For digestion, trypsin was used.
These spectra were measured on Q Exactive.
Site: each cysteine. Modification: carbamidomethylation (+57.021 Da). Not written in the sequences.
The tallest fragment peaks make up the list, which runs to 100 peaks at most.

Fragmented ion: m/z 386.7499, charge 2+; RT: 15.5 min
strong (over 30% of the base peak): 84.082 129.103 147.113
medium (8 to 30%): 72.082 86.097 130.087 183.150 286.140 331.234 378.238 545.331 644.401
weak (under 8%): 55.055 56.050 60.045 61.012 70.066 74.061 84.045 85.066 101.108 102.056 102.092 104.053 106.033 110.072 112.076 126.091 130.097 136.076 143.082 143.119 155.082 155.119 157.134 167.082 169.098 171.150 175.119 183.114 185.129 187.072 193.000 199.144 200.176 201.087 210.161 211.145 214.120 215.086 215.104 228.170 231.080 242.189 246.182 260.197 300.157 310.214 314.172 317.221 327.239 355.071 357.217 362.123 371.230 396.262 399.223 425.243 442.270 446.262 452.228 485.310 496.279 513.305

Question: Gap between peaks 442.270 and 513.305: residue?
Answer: Measured gap 71.035 versus residue mass 71.037: a match to alanine (A).

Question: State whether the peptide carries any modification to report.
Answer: No reportable modification.

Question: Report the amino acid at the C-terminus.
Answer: Lysine (K).

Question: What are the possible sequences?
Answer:
1. KVVDAIK - 99%

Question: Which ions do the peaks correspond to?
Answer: 147.11 y1, 260.20 y2, 331.23 y3, 446.26 y4, 545.33 y5, 644.40 y6, 228.17 b2, 327.24 b3, 442.27 b4, 513.31 b5, 129.10 y1-H2O, 130.09 y1-NH3, 242.19 y2-H2O, 210.16 b2-H2O, 211.15 b2-NH3, 310.21 b3-NH3, 425.24 b4-NH3, 496.28 b5-NH3, 101.11 a1, 200.18 a2, 485.31 a5, 378.24 p-NH3^2, 286.14 internal VDA, 300.16 internal DAI, 314.17 internal VVD, 399.22 internal VDAI, 72.08 Imm-V, 84.08 Imm-K-NH3, 86.10 Imm-L/I

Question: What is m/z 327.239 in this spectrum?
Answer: The signal at m/z 327.239 is annotated b3: the first 3 residues (KVV), charge 1+.

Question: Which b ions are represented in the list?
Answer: b2, b3, b4 and b5.